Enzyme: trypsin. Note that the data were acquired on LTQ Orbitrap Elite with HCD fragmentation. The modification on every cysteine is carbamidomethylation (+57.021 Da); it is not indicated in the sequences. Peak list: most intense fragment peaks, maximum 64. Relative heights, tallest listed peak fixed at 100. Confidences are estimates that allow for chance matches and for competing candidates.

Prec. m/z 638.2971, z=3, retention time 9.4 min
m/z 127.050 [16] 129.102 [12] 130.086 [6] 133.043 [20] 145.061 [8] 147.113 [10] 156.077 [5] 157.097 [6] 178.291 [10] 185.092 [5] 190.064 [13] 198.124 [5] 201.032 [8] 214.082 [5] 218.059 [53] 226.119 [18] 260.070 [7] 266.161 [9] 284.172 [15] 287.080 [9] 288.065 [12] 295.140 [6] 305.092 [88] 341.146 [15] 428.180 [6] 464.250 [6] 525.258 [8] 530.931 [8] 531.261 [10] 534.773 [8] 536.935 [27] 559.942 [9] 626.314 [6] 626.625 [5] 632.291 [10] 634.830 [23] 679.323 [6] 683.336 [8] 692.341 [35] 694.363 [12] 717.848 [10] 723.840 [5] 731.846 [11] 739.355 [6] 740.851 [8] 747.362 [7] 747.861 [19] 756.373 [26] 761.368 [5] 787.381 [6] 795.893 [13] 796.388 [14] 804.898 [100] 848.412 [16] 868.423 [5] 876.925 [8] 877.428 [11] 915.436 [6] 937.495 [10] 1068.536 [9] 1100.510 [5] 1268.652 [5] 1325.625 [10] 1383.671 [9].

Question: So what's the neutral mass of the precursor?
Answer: Multiplying (m/z − 1.00728) by 3 gives a neutral mass of 1911.869 Da.

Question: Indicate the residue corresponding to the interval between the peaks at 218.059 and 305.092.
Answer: Gap 87.033: serine (S), residue mass 87.032.

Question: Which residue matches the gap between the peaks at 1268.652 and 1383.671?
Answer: Gap: 115.019 | Match: aspartate (D) | Residue mass: 115.027

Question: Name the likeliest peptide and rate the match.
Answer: CGSPQDSLMSRPANQHK 99%

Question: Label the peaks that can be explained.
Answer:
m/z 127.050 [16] [GS-H2O internal] 129.102 [12] [y1-H2O] 130.086 [6] [y1-NH3] 133.043 [20] [a1] 145.061 [8] [GS internal] 147.113 [10] [y1] 156.077 [5] [unknown] 157.097 [6] [SP-CO internal] 178.291 [10] [unknown] 185.092 [5] [SP internal] 190.064 [13] [a2] 198.124 [5] [PQ-CO internal] 201.032 [8] [unknown] 214.082 [5] [unknown] 218.059 [53] [b2] 226.119 [18] [PQ internal] 260.070 [7] [unknown] 266.161 [9] [y2-H2O] 284.172 [15] [y2] 287.080 [9] [b3-H2O] 288.065 [12] [unknown] 295.140 [6] [unknown] 305.092 [88] [b3] 341.146 [15] [PQD internal] 428.180 [6] [SPQD internal] 464.250 [6] [unknown] 525.258 [8] [unknown] 530.931 [8] [unknown] 531.261 [10] [unknown] 534.773 [8] [y9(2+)] 536.935 [27] [y14(3+)] 559.942 [9] [unknown] 626.314 [6] [y11-NH3(2+)] 626.625 [5] [unknown] 632.291 [10] [parent-H2O(3+)] 634.830 [23] [y11(2+)] 679.323 [6] [unknown] 683.336 [8] [y12-H2O(2+)] 692.341 [35] [y12(2+)] 694.363 [12] [y6] 717.848 [10] [unknown] 723.840 [5] [unknown] 731.846 [11] [unknown] 739.355 [6] [unknown] 740.851 [8] [unknown] 747.362 [7] [y13-H2O(2+)] 747.861 [19] [y13-NH3(2+)] 756.373 [26] [y13(2+)] 761.368 [5] [unknown] 787.381 [6] [unknown] 795.893 [13] [y14-H2O(2+)] 796.388 [14] [y14-NH3(2+)] 804.898 [100] [y14(2+)] 848.412 [16] [y15(2+)] 868.423 [5] [unknown] 876.925 [8] [y16(2+)] 877.428 [11] [y16(2+) M+1] 915.436 [6] [unknown] 937.495 [10] [y8] 1068.536 [9] [y9] 1100.510 [5] [unknown] 1268.652 [5] [y11] 1325.625 [10] [unknown] 1383.671 [9] [y12].